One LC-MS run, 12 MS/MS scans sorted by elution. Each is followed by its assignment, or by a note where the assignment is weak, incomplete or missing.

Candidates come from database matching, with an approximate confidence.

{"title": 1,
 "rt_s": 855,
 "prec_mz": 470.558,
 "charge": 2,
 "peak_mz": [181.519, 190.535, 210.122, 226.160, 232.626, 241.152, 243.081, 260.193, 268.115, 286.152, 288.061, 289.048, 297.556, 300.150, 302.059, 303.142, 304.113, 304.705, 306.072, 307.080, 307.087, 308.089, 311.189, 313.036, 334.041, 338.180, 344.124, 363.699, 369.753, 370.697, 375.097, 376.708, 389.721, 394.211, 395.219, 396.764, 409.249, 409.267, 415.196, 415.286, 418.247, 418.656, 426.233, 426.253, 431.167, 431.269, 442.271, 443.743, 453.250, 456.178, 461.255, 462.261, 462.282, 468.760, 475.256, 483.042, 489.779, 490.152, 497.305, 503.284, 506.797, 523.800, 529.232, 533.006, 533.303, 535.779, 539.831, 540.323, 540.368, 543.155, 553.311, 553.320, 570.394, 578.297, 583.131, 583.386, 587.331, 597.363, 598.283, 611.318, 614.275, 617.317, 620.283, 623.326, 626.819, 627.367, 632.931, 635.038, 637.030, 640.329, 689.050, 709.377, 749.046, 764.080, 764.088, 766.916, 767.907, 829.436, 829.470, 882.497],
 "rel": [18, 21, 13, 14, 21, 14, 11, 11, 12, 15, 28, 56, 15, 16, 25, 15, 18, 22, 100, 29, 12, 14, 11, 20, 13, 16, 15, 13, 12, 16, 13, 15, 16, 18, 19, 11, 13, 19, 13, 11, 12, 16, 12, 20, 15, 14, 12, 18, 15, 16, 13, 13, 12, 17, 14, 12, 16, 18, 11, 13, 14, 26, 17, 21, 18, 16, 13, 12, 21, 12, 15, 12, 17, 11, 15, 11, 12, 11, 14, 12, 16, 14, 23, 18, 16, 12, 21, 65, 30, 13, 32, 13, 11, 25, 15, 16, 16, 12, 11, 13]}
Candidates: no peptide assigned

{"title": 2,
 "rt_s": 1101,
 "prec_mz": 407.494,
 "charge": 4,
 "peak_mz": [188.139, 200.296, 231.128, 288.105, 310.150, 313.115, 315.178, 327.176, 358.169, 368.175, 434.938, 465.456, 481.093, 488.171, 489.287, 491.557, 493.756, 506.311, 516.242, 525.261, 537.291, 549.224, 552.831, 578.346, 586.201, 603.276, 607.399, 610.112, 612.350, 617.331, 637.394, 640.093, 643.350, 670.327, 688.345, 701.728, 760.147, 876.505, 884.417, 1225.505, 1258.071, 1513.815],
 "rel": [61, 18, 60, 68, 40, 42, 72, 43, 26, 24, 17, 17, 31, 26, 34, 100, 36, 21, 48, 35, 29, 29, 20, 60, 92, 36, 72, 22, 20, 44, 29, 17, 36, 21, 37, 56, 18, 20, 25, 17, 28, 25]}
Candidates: unidentified

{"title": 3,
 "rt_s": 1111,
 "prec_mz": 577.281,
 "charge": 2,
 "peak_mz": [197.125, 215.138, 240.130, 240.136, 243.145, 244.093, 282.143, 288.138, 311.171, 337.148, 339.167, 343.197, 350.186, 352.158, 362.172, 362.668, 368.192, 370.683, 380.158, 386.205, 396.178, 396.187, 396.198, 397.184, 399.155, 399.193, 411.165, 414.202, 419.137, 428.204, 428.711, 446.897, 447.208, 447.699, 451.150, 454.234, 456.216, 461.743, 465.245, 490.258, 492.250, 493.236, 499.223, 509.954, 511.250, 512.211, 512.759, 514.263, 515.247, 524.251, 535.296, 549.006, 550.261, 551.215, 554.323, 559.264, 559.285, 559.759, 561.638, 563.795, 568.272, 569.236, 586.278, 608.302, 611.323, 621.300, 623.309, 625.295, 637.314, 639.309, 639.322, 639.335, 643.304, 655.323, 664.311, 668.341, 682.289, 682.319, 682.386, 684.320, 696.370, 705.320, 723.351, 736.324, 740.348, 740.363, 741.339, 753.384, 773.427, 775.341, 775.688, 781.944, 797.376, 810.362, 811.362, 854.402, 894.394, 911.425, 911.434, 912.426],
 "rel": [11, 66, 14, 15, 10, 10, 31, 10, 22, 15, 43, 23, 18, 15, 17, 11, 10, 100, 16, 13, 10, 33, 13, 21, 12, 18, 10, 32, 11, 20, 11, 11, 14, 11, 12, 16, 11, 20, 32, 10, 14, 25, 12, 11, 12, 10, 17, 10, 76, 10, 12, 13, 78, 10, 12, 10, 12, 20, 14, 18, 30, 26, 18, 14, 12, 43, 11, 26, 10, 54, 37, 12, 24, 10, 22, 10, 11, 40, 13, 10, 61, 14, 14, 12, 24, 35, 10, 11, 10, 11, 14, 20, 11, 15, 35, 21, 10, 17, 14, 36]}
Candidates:
* TQSPTQPSPGPG (prob. 45%)
* EAVNPGSLFGY (prob. 25%)
Ion assignments, taking the likeliest candidate: b_5 515.247 | y_7 639.309 | PSPG internal 339.167 | y_7-18 621.300 | b_7 740.363 | b_4-18 396.187 | b_4 414.202 | PSP internal 282.143 | p-18(2+) 568.272 | b_6-18 625.295 | y_6-18 493.236 | b_6 643.304 | b_8-17 810.362 | PTQPSP internal 608.302 | a_4 386.205 | y_6 511.250

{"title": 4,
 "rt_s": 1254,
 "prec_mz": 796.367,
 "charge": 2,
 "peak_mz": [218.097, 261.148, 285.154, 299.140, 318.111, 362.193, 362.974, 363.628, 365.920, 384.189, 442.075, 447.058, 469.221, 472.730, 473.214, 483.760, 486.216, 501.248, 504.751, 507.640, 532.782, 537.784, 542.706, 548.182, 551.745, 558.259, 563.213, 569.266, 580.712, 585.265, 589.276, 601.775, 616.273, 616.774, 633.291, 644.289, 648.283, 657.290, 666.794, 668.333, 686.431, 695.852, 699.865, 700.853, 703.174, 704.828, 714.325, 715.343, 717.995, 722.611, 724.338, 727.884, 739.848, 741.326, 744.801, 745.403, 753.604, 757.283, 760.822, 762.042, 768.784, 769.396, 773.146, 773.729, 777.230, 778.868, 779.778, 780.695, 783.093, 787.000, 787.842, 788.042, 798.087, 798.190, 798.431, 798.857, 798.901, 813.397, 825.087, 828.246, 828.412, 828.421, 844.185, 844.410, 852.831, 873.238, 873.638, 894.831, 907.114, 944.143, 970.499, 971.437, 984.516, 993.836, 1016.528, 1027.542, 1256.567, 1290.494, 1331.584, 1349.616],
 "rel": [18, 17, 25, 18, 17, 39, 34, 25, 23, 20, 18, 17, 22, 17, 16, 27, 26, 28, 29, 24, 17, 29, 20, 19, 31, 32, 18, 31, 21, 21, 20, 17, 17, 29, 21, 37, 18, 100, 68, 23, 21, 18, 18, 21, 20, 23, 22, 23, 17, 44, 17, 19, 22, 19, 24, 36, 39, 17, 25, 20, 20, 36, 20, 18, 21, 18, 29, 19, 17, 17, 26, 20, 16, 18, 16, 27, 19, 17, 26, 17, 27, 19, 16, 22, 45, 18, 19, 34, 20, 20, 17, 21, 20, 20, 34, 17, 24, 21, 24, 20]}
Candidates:
* SGISHSVTSDMQTIE (prob. 80%)
Ion assignments: b_13-18(2+) 657.290 | y_3 362.193 | b_8 769.396 | b_6 569.266 | b_11(2+) 551.745 | b_10(2+) 486.216 | p-17(2+) 787.842 | b_13 1331.584 | b_7 668.333 | y_13-18(2+) 715.343 | b_14-17(2+) 714.325 | b_10 971.437 | y_13(2+) 724.338 | y_2 261.148

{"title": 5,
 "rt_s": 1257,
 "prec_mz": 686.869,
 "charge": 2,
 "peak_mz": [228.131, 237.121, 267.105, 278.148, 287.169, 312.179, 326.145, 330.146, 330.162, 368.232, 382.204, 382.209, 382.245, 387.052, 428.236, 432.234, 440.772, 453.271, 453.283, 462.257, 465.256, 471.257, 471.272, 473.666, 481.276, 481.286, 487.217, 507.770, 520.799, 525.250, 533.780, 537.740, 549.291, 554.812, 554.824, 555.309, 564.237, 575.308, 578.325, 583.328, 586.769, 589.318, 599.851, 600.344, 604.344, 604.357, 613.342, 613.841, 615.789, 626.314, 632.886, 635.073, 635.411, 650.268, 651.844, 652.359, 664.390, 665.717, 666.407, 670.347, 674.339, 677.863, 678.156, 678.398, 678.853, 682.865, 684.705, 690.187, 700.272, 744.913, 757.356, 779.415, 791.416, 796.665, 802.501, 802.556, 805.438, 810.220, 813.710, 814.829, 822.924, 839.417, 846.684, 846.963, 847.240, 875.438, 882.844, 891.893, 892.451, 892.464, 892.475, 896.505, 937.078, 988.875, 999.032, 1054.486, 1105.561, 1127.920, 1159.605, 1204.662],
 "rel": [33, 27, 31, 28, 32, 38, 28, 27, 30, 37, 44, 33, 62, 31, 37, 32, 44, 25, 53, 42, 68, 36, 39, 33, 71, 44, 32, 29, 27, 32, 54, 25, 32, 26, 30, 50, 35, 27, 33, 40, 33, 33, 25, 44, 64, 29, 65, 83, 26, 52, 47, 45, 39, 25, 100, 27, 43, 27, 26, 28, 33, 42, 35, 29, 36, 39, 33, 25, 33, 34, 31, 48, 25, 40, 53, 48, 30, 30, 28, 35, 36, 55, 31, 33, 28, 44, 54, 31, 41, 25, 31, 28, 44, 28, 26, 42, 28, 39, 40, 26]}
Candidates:
* APVNVTTEVKSVE (prob. 90%)
Ion assignments: b_12(2+) isotope 613.841 | b_5 481.276 | b_12(2+) 613.342 | b_12-18(2+) 604.344 | a_5 453.283 | y_8-17 875.438 | y_4 462.257 | p-18(2+) 677.863 | b_4 382.209 | y_8 892.464 | y_7 791.416

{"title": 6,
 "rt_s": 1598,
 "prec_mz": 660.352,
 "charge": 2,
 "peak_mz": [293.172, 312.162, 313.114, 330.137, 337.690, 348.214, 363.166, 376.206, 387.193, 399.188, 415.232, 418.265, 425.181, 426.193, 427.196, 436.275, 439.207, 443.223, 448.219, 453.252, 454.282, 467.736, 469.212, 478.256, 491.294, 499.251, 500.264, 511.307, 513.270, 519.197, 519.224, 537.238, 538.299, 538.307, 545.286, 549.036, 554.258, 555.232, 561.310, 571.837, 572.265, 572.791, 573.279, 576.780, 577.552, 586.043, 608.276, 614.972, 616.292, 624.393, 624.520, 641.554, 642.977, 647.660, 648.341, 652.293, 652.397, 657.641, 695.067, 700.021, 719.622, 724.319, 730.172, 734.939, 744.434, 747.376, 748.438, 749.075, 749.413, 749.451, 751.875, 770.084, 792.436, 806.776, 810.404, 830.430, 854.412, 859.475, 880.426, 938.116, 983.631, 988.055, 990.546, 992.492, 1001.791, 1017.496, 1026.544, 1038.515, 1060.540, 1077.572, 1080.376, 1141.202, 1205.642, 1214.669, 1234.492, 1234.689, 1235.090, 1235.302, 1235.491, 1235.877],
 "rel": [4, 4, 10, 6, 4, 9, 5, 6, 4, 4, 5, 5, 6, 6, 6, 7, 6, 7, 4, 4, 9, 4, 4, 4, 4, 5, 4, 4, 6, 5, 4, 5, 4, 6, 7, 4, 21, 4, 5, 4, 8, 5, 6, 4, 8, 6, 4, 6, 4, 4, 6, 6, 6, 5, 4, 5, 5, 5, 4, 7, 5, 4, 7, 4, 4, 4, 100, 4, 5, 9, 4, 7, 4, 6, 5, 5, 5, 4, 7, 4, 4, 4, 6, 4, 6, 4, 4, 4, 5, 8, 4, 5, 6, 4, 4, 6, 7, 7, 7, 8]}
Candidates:
* EISNQPLSRLY (prob. 95%)
Ion assignments: y_6 748.438 | b_5-18 554.258 | b_5 572.265 | y_9 1077.572 | ISNQ internal 443.223 | b_4-18 426.193 | SNQP internal 427.196 | y_8 990.546 | b_9(2+) 513.270 | b_6-17 652.293 | y_9-17 1060.540 | b_10-17(2+) 561.310 | y_7-17 859.475 | b_5-17 555.232 | y_4 538.299

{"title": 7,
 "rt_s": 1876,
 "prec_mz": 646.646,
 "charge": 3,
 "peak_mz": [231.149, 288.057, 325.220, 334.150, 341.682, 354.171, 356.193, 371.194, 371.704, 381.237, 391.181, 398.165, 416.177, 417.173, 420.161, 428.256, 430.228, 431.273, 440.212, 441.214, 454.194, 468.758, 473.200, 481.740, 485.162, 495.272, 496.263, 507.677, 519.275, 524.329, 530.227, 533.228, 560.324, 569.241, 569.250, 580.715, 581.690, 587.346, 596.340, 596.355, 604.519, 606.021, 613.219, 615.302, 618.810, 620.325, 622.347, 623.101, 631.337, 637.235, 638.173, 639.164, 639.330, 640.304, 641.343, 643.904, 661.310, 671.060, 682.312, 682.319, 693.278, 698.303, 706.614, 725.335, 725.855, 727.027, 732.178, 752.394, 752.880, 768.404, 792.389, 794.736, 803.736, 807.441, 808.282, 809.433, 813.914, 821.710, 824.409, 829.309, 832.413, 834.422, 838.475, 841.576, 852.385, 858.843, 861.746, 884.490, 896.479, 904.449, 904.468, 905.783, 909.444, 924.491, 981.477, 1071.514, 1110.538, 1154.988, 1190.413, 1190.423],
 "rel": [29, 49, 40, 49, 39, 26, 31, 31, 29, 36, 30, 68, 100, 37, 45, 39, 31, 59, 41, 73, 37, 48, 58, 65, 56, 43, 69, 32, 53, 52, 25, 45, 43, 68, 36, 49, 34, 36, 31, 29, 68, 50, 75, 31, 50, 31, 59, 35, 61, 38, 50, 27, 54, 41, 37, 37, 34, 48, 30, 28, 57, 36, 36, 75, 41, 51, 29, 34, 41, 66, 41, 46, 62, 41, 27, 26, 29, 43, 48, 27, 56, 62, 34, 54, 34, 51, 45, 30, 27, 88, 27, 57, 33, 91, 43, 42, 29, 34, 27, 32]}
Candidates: no peptide assigned

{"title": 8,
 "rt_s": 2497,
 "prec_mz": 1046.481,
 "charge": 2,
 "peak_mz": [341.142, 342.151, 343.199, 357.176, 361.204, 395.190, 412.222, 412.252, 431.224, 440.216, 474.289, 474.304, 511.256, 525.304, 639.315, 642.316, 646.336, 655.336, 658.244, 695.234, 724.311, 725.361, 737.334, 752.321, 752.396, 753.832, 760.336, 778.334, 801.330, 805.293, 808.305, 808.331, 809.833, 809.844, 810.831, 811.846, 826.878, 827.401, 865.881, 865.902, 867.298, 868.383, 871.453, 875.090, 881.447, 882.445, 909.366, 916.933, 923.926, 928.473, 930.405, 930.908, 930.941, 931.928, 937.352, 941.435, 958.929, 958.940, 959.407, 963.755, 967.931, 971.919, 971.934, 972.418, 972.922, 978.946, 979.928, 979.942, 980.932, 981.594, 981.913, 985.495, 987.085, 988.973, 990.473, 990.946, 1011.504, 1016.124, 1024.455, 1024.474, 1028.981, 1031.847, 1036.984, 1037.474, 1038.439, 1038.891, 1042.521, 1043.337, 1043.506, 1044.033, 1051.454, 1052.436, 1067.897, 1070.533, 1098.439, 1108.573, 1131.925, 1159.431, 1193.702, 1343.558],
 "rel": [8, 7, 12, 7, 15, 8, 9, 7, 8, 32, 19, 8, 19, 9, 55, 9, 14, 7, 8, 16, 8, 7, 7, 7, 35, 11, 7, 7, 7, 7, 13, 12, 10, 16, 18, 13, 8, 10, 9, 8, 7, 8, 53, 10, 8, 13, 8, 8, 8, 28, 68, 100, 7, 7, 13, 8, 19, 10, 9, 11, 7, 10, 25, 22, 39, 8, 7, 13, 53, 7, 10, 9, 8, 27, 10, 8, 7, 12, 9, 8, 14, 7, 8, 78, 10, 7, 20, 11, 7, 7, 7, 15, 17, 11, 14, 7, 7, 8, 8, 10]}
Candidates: no confident match

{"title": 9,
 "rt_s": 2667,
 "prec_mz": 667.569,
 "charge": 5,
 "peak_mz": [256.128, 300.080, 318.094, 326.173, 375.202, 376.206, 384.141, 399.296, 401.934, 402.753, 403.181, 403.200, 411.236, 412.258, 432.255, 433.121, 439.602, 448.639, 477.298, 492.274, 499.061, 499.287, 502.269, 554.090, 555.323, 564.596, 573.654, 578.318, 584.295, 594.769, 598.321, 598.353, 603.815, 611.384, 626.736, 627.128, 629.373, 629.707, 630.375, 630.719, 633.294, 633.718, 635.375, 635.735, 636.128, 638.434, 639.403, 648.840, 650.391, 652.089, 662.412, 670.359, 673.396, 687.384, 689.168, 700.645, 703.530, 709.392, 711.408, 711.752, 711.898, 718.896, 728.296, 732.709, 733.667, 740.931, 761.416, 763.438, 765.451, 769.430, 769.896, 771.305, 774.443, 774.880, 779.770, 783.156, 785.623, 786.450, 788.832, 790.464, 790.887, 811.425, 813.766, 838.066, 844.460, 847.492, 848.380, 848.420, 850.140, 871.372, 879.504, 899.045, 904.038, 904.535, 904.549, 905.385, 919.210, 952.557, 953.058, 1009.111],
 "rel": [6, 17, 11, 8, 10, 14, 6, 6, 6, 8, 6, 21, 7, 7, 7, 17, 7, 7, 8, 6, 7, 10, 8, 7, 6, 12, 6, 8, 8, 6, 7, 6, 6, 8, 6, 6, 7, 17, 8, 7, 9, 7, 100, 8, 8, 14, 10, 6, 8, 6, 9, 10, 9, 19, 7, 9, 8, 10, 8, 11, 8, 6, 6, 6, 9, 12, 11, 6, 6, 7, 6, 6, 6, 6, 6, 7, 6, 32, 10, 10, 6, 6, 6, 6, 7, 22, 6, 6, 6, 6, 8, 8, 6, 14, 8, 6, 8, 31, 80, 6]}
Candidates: no peptide assigned

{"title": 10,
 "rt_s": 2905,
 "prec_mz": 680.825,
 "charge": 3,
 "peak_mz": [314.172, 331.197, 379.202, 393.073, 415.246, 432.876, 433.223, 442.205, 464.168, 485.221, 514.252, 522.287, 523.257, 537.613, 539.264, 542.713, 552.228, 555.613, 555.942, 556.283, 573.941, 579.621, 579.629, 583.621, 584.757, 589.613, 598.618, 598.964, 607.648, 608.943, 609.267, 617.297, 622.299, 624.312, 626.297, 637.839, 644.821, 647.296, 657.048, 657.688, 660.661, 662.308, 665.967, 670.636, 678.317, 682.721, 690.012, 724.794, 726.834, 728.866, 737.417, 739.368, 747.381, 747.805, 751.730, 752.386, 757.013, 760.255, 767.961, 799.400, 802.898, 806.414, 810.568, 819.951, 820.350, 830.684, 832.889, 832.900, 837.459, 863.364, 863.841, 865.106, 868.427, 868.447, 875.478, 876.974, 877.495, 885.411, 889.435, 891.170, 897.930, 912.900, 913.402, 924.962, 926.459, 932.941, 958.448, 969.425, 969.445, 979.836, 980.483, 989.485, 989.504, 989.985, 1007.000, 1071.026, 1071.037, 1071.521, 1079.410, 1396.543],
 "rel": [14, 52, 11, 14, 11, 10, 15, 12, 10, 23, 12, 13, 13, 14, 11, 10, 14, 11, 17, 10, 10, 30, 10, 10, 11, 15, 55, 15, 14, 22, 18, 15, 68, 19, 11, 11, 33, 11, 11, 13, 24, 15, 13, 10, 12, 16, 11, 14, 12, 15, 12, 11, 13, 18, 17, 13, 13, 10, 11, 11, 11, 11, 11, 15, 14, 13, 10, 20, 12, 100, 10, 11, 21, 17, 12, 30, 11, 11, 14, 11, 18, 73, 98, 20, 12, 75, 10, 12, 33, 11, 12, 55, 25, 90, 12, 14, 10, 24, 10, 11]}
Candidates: not identified

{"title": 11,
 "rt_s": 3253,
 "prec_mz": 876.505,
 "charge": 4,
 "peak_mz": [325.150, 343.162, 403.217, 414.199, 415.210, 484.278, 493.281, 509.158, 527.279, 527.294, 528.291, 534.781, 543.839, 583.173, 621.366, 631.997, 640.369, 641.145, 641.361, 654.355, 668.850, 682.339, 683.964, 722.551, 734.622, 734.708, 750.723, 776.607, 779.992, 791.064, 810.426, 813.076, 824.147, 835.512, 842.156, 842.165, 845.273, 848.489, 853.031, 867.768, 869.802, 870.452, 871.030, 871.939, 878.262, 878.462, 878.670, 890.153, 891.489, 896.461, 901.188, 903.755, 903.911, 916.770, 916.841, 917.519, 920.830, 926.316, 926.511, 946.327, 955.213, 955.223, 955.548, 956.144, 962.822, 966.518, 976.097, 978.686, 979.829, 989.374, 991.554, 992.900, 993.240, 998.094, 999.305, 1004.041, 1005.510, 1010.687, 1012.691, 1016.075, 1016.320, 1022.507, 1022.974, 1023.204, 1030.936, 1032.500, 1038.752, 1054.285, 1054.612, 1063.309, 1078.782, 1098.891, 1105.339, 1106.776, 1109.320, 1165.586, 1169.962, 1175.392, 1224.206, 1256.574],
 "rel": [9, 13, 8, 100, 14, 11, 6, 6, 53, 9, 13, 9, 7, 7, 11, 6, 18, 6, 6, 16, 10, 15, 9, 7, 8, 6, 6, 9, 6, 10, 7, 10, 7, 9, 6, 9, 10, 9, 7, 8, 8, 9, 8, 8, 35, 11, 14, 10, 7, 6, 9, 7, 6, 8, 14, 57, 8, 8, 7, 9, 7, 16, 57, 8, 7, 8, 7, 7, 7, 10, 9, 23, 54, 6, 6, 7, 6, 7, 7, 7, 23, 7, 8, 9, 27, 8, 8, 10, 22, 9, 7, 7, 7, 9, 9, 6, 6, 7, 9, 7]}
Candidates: not identified

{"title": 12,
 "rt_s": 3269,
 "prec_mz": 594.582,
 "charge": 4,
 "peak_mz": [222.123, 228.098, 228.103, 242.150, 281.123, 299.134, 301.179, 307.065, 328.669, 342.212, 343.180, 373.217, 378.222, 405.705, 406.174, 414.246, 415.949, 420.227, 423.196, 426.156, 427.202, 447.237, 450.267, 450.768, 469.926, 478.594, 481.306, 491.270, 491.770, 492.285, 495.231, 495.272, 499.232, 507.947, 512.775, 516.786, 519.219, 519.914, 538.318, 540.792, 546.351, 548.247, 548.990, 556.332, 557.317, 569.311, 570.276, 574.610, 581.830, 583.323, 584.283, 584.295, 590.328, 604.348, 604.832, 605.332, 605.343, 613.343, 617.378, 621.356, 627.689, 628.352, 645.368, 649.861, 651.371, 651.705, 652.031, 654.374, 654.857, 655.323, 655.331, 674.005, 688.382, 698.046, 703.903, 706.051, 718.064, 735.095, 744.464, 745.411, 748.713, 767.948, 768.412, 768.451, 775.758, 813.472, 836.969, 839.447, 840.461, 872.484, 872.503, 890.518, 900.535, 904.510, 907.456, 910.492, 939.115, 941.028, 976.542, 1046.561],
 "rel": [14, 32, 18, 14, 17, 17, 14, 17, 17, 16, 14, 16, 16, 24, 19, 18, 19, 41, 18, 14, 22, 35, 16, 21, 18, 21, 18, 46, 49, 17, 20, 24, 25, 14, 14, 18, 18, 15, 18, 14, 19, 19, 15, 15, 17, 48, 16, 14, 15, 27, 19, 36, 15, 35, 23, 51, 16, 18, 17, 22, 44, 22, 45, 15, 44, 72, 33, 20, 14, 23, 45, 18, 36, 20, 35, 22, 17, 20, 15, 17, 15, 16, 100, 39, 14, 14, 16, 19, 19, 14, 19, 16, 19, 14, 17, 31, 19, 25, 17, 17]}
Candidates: unidentified

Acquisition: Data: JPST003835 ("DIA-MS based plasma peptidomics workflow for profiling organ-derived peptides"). Sample source (organism): Mus musculus. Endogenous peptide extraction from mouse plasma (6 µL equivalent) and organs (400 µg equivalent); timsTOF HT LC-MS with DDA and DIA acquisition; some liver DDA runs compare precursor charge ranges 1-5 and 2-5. Measurement was carried out with no protease digestion. Tandem mass spectra were obtained on timsTOF HT.